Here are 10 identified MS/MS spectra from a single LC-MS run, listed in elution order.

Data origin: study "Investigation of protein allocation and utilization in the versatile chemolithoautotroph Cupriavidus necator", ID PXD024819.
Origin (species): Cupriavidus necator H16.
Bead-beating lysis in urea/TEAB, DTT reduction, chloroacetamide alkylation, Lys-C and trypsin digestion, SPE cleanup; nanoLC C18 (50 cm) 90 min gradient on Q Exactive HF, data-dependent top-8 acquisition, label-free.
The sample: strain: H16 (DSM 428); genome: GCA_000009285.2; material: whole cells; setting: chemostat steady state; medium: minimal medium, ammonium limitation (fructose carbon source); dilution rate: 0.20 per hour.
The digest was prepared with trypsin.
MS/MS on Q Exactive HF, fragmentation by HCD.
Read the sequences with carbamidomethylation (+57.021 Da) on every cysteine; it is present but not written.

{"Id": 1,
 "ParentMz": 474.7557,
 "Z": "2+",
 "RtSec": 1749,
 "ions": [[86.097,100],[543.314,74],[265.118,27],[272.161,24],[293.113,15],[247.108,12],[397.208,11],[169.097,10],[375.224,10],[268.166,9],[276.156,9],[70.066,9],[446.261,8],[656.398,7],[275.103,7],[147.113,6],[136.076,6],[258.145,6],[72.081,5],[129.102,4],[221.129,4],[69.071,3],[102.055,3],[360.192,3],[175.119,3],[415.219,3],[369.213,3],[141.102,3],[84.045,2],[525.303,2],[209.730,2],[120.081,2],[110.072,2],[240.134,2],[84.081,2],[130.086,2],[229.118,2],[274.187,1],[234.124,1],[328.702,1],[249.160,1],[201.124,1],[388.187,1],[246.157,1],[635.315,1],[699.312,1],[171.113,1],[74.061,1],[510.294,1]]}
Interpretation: EYIPAVEK (prob. 0.99)
PTMs: none; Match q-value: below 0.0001; Species: Cupriavidus necator
Fragment ions: 147.113 y1+ +K, 276.156 y2+ +E, 375.224 y3+ +V, 446.261 y4+ +A, 543.314 y5+ +P, 272.161 y5++, 656.398 y6+ +I, 328.702 y6++, 293.113 b2+ +EY, 129.102 y1-H2O+, 130.086 y1-NH3+, 258.145 y2-H2O+, 525.303 y5-H2O+, 275.103 b2-H2O+, 388.187 b3-H2O+, 102.055 a1+, 265.118 a2+, 141.102 int. PA-CO, 169.097 int. PA, 171.113 int. AV, 201.124 int. VE-CO, 229.118 int. VE, 268.166 int. PAV, 397.208 int. PAVE, 70.066 imm. P, 72.081 imm. V, 84.045 imm. E-H2O, 84.081 imm. K-NH3, 86.097 imm. L/I, 136.076 imm. Y

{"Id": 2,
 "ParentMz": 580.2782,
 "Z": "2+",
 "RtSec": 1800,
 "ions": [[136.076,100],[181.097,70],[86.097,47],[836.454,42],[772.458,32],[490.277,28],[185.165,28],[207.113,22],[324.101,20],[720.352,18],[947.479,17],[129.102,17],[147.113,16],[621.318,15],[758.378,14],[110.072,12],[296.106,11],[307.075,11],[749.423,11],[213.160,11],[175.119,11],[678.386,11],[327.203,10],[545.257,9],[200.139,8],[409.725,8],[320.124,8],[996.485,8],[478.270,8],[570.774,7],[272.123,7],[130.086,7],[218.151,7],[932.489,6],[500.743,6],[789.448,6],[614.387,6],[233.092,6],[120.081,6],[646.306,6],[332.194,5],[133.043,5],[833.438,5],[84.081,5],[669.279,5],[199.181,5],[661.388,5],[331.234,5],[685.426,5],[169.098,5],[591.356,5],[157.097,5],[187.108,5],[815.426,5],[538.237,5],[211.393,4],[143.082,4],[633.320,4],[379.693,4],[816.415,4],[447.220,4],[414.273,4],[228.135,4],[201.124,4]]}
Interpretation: YCSASIM(ox)LAK (prob. 0.99)
PTMs: oxidation on M7; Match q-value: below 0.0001; Species: Cupriavidus necator
Fragment ions: 147.113 y1+ +K, 218.151 y2+ +A, 331.234 y3+ +L, 478.270 y4+ +M(ox), 591.356 y5+ +I, 678.386 y6+ +S, 749.423 y7+ +A, 836.454 y8+ +S, 996.485 y9+ +C, 324.101 b2+ +YC, 129.102 y1-H2O+, 130.086 y1-NH3+, 200.139 y2-H2O+, 201.124 y2-NH3+, 414.273 y4-CH4SO+, 614.387 y6-CH4SO+, 685.426 y7-CH4SO+, 772.458 y8-CH4SO+, 409.725 y8-H2O++, 932.489 y9-CH4SO+, 296.106 a2+, 84.081 imm. K-NH3, 86.097 imm. L/I, 133.043 imm. C(cam), 136.076 imm. Y

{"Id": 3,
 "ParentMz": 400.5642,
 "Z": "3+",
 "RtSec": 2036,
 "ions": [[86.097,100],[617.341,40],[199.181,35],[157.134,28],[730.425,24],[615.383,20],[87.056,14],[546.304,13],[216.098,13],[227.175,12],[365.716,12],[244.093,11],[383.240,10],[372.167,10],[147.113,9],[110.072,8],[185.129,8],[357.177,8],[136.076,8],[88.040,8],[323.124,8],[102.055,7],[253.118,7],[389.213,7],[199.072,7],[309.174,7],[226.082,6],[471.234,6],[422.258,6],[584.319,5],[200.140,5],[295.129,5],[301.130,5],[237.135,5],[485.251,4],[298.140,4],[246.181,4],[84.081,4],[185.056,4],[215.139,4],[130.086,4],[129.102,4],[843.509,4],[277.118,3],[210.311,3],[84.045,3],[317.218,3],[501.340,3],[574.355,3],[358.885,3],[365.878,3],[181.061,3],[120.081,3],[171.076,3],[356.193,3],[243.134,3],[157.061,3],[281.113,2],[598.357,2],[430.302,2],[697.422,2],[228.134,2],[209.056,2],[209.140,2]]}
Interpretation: NELIIAYHVK (prob. 0.99)
PTMs: none; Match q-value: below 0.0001; Species: Cupriavidus necator
Fragment ions: 147.113 y1+ +K, 246.181 y2+ +V, 383.240 y3+ +H, 546.304 y4+ +Y, 617.341 y5+ +A, 309.174 y5++, 730.425 y6+ +I, 365.716 y6++, 843.509 y7+ +I, 422.258 y7++, 244.093 b2+ +NE, 357.177 b3+ +L, 129.102 y1-H2O+, 130.086 y1-NH3+, 226.082 b2-H2O+, 87.056 a1+, 216.098 a2+, 199.181 int. LI-CO, 209.140 int. HV-CO, 215.139 int. EL-CO, 227.175 int. LI, 237.135 int. HV, 243.134 int. EL, 301.130 int. YH, 372.167 int. AYH, 471.234 int. AYHV, 485.251 int. IAYH, 84.045 imm. E-H2O, 84.081 imm. K-NH3, 86.097 imm. L/I, 102.055 imm. E, 110.072 imm. H, 136.076 imm. Y
Another precursor seems to contribute: ALNALGIK (2+), giving 185.129 b2+, 317.218 y3+, 430.302 y4+, 501.340 y5+, 615.383 y6+

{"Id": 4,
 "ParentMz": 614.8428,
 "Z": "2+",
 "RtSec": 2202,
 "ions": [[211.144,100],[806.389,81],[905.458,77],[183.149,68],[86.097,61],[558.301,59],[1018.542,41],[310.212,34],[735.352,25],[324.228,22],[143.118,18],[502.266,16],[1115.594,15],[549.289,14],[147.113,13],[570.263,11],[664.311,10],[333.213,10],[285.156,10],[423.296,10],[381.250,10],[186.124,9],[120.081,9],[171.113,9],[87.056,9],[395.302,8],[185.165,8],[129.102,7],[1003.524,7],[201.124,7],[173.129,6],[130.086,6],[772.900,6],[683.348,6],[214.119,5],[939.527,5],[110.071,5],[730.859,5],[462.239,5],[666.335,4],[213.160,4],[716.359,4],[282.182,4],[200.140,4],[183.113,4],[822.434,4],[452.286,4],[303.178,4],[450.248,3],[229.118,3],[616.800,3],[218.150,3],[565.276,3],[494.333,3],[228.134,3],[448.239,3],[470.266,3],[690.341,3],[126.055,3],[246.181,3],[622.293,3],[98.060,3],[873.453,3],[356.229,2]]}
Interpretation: IPLVAADTDSVK (prob. 0.99)
PTMs: none; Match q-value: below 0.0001; Species: Cupriavidus necator
Fragment ions: 147.113 y1+ +K, 246.181 y2+ +V, 333.213 y3+ +S, 448.239 y4+ +D, 549.289 y5+ +T, 664.311 y6+ +D, 735.352 y7+ +A, 806.389 y8+ +A, 905.458 y9+ +V, 1018.542 y10+ +L, 1115.594 y11+ +P, 558.301 y11++, 211.144 b2+ +IP, 324.228 b3+ +L, 423.296 b4+ +V, 494.333 b5+ +A, 129.102 y1-H2O+, 130.086 y1-NH3+, 183.149 a2+, 395.302 a4+, 185.165 int. LV-CO, 213.160 int. LV, 310.212 int. PLV, 381.250 int. PLVA, 452.286 int. PLVAA, 86.097 imm. L/I
Another precursor seems to contribute: GLNVEVNDPELVDM(ox)RK (3+), giving 171.113 b2+, 285.156 b3+, 450.248 y3+, 565.276 y4+, 1003.524 y8+

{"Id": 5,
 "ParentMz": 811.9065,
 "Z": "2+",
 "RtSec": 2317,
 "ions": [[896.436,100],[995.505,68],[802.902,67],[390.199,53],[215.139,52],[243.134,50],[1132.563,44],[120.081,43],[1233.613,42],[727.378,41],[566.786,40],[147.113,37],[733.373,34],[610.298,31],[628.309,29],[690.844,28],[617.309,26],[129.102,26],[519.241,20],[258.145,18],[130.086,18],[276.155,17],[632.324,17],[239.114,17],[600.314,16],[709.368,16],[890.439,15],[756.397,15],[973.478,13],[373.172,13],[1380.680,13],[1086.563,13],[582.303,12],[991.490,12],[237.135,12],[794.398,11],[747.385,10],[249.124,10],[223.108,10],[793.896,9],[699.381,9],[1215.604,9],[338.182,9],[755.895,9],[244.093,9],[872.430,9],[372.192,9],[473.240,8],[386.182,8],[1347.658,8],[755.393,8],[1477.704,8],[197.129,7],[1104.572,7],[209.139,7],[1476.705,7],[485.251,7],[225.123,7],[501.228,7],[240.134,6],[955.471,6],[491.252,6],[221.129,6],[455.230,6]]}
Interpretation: ELFTHVYTLENEK (prob. 0.99)
PTMs: none; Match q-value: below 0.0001; Species: Cupriavidus necator
Fragment ions: 147.113 y1+ +K, 276.155 y2+ +E, 519.241 y4+ +EN, 632.324 y5+ +L, 733.373 y6+ +T, 896.436 y7+ +Y, 995.505 y8+ +V, 1132.563 y9+ +H, 566.786 y9++, 1380.680 y11+ +FT, 690.844 y11++, 747.385 y12++ +L, 243.134 b2+ +EL, 390.199 b3+ +F, 491.252 b4+ +T, 628.309 b5+ +H, 727.378 b6+ +V, 890.439 b7+ +Y, 991.490 b8+ +T, 1104.572 b9+ +L, 1233.613 b10+ +E, 617.309 b10++, 1347.658 b11+ +N, 1476.705 b12+ +E, 129.102 y1-H2O+, 130.086 y1-NH3+, 258.145 y2-H2O+, 373.172 y3-NH3+, 501.228 y4-H2O+, 225.123 b2-H2O+, 372.192 b3-H2O+, 473.240 b4-H2O+, 610.298 b5-H2O+, 709.368 b6-H2O+, 872.430 b7-H2O+, 973.478 b8-H2O+, 1086.563 b9-H2O+, 1215.604 b10-H2O+, 215.139 a2+, 600.314 a5+, 699.381 a6+, 802.902 prec-H2O++, 209.139 int. HV-CO, 221.129 int. FT-CO, 237.135 int. HV, 239.114 int. TH, 244.093 int. EN, 249.124 int. FT, 338.182 int. THV, 386.182 int. FTH, 485.251 int. FTHV, 120.081 imm. F, 1477.704 b12+ 13C

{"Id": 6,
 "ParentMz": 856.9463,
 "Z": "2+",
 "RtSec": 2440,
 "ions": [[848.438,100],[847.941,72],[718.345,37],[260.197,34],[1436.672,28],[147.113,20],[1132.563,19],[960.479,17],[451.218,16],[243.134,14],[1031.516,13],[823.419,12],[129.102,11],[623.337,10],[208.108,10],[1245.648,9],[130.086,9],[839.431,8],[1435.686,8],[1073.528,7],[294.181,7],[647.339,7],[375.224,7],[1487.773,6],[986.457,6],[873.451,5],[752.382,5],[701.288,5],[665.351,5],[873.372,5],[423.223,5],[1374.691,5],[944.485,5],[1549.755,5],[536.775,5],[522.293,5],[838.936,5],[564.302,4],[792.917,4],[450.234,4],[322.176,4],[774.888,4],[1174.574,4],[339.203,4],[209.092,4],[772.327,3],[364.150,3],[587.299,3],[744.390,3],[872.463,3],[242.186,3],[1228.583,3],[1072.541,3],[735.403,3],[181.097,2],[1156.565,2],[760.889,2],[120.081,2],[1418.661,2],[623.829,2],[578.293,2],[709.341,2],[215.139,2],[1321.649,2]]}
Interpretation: QPLELTAHAETFDIK (prob. 0.99)
PTMs: none; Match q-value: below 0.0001; Species: Cupriavidus necator
Fragment ions: 147.113 y1+ +K, 260.197 y2+ +I, 375.224 y3+ +D, 522.293 y4+ +F, 623.337 y5+ +T, 752.382 y6+ +E, 823.419 y7+ +A, 960.479 y8+ +H, 1031.516 y9+ +A, 1132.563 y10+ +T, 1245.648 y11+ +L, 1374.691 y12+ +E, 1487.773 y13+ +L, 744.390 y13++, 792.917 y14++ +P, 339.203 b3+ +QPL, 129.102 y1-H2O+, 130.086 y1-NH3+, 242.186 y2-H2O+, 208.108 b2-H2O+, 209.092 b2-NH3+, 322.176 b3-NH3+, 450.234 b4-H2O+, 451.218 b4-NH3+, 564.302 b5-NH3+, 665.351 b6-NH3+, 735.403 b7-H2O+, 872.463 b8-H2O+, 873.451 b8-NH3+, 944.485 b9-NH3+, 1072.541 b10-H2O+, 1073.528 b10-NH3+, 536.775 b10-H2O++, 1174.574 b11-NH3+, 587.299 b11-H2O++, 1321.649 b12-NH3+, 1435.686 b13-H2O+, 1436.672 b13-NH3+, 718.345 b13-H2O++, 1549.755 b14-NH3+, 774.888 b14-H2O++, 847.941 prec-H2O++, 848.438 prec-NH3++, 215.139 int. LT, 243.134 int. LE, 364.150 int. TFD, 120.081 imm. F

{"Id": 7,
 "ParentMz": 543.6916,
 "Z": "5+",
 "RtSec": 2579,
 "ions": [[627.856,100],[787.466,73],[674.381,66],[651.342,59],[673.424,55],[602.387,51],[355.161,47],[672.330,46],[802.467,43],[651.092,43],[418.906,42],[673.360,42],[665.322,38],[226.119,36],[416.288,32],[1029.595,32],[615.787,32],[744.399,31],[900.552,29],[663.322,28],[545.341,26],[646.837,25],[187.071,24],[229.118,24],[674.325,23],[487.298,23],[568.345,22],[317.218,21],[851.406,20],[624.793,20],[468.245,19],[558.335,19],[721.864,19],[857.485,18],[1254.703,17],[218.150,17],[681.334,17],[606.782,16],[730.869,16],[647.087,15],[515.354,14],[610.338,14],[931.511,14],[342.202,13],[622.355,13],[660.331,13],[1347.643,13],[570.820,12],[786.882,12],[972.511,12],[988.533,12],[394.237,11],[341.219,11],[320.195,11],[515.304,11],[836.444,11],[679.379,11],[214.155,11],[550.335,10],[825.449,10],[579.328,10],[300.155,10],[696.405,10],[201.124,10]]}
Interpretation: IPNTHLVMHGSSSVPQELLEEIRK (prob. 0.90)
PTMs: none; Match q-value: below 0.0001; Species: Cupriavidus necator
Fragment ions: 545.341 y4+, 674.381 y5+ +E, 787.466 y6+ +L, 394.237 y6++, 900.552 y7+ +L, 1029.595 y8+ +E, 515.304 y8++, 579.328 y9++ +Q, 1254.703 y10+ +P, 627.856 y10++, 418.906 y10+++, 836.444 y15++, 681.334 b13++, 730.869 b14++ +V, 570.820 y9-NH3++, 672.330 b13-H2O++, 721.864 b14-H2O++, 355.161 int. PQE, 468.245 int. PQEL
Another precursor seems to contribute: QIVLNAGEEASVVVAK (3+), giving 218.150 y2+, 317.218 y3+, 341.219 b3+, 416.288 y4+, 515.354 y5+, 568.345 b5+, 602.387 y6+, 673.424 y7+, 696.405 b7+, 802.467 y8+, 825.449 b8+, 931.511 y9+, 988.533 y10+

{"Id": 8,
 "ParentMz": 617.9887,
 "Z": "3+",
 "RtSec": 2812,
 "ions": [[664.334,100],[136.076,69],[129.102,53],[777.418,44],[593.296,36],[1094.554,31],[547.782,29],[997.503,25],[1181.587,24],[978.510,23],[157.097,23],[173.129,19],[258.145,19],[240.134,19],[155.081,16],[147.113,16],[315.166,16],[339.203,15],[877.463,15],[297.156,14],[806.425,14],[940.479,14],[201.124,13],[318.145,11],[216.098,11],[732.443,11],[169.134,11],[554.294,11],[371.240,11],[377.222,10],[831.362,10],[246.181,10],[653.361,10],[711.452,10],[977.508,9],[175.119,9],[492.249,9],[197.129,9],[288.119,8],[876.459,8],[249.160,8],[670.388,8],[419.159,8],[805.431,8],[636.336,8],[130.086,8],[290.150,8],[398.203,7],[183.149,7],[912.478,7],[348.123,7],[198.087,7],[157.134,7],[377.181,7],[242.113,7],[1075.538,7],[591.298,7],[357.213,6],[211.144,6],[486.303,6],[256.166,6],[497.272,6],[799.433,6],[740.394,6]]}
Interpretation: GVTVNTVSPGYIATDMVK (prob. 0.99)
PTMs: none; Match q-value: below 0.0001; Species: Cupriavidus necator
Fragment ions: 147.113 y1+ +K, 246.181 y2+ +V, 377.222 y3+ +M, 492.249 y4+ +D, 593.296 y5+ +T, 664.334 y6+ +A, 777.418 y7+ +I, 940.479 y8+ +Y, 997.503 y9+ +G, 1094.554 y10+ +P, 547.782 y10++, 1181.587 y11+ +S, 591.298 y11++, 157.097 b2+ +GV, 258.145 b3+ +T, 357.213 b4+ +V, 912.478 b10+, 1075.538 b11+ +Y, 130.086 y1-NH3+, 240.134 b3-H2O+, 339.203 b4-H2O+, 554.294 b6-H2O+, 653.361 b7-H2O+, 740.394 b8-H2O+, 129.102 a2+, 155.081 int. PG, 173.129 int. VT-CO, 198.087 int. NT-H2O, 201.124 int. VT, 216.098 int. NT, 242.113 int. SPG, 288.119 int. ATD, 297.156 int. TVN-H2O, 315.166 int. TVN, 318.145 int. PGY, 348.123 int. TDM, 419.159 int. ATDM, 136.076 imm. Y

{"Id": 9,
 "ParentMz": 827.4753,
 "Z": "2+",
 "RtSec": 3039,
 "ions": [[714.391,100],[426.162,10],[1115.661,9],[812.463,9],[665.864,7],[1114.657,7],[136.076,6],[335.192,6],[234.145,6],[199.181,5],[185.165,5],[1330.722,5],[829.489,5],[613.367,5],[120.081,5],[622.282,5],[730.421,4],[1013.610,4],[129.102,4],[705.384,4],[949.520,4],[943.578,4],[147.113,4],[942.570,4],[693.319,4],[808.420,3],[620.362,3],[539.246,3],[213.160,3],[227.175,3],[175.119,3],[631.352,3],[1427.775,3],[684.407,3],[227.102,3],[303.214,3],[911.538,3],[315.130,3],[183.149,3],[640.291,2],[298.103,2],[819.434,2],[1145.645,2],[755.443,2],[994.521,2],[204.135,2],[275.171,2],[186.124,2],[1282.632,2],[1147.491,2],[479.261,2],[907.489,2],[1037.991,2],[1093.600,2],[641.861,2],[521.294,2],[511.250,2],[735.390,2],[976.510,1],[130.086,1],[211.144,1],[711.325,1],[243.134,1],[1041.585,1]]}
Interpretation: LLPPGNITLDVSVTSK (prob. 0.99)
PTMs: none; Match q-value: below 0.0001; Species: Cupriavidus necator
Fragment ions: 147.113 y1+ +K, 234.145 y2+ +S, 335.192 y3+ +T, 521.294 y5+ +SV, 620.362 y6+ +V, 735.390 y7+ +D, 949.520 y9+ +TL, 1330.722 y13+, 665.864 y13++, 1427.775 y14+ +P, 714.391 y14++, 227.175 b2+ +LL, 129.102 y1-H2O+, 130.086 y1-NH3+, 705.384 y14-H2O++, 199.181 a2+, 183.149 int. LP-CO, 211.144 int. LP, 479.261 int. PPGNI

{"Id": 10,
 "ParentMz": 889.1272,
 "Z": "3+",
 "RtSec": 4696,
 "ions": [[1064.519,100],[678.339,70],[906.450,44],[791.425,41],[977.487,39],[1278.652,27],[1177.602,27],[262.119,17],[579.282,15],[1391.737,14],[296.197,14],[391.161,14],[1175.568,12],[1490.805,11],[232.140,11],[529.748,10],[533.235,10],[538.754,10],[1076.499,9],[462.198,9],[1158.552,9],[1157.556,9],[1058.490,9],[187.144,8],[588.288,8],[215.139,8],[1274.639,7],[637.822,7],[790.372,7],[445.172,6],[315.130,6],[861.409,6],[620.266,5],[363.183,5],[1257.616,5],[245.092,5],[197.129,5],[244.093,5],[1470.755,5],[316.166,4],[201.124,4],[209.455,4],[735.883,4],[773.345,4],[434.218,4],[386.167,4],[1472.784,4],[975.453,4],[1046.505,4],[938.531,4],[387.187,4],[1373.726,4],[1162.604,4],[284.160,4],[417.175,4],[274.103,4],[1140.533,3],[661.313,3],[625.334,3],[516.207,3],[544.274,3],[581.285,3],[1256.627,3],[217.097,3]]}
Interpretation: FNEAASGLANTVVLTISADLPFAMGR (prob. 0.99)
PTMs: none; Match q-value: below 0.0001; Species: Cupriavidus necator
Fragment ions: 232.140 y2+ +GR, 363.183 y3+ +M, 434.218 y4+ +A, 581.285 y5+ +F, 678.339 y6+ +P, 791.425 y7+ +L, 906.450 y8+ +D, 977.487 y9+ +A, 1064.519 y10+ +S, 1177.602 y11+ +I, 1278.652 y12+ +T, 1391.737 y13+ +L, 1490.805 y14+ +V, 262.119 b2+ +FN, 391.161 b3+ +E, 462.198 b4+ +A, 533.235 b5+ +A, 620.266 b6+ +S, 790.372 b8+ +GL, 861.409 b9+ +A, 975.453 b10+ +N, 1076.499 b11+ +T, 1175.568 b12+ +V, 1274.639 b13+ +V, 661.313 y6-NH3+, 1046.505 y10-H2O+, 1373.726 y13-H2O+, 1472.784 y14-H2O+, 245.092 b2-NH3+, 445.172 b4-NH3+, 516.207 b5-NH3+, 773.345 b8-NH3+, 1058.490 b11-H2O+, 1157.556 b12-H2O+, 1158.552 b12-NH3+, 1256.627 b13-H2O+, 1257.616 b13-NH3+, 1470.755 b15-H2O+, 187.144 int. LT-CO, 197.129 int. LT-H2O, 201.124 int. TV, 215.139 int. LT, 244.093 int. NE, 274.103 int. SAD, 315.130 int. NEA, 316.166 int. PFA, 386.167 int. NEAA, 387.187 int. ISAD